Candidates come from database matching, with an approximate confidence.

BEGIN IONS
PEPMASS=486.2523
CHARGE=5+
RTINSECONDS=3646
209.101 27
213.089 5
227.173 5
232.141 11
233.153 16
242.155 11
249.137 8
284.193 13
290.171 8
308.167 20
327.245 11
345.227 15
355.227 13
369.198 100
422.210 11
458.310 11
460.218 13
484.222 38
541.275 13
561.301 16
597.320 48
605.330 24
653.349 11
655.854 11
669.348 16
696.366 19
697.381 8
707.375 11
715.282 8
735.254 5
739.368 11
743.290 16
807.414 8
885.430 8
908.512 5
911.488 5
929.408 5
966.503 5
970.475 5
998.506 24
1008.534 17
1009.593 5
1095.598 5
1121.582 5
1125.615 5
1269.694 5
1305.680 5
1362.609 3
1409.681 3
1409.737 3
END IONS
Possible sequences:
#1 GGVAHPDIQFHFLPSQVIDHGR [highly likely]
Modified residues: none
Molecular formula: C110H163N33O30
Calculated mass: 2426.2244 Da
Precursor error: +0.3 ppm
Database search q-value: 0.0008
Measured neutral mass: 2426.225 Da
Annotation: {"209.10": "AH internal", "232.14": "y2", "369.20": "y3", "422.21": "b5", "484.22": "y4", "561.30": "y10++", "597.32": "y5", "669.35": "y17+++", "696.37": "y6", "807.41": "y7-NH3", "1008.53": "y9"}

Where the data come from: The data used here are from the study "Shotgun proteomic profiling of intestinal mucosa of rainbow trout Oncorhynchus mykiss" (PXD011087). Derived from Oncorhynchus mykiss. Digestion: trypsin. Recorded on TripleTOF 5600.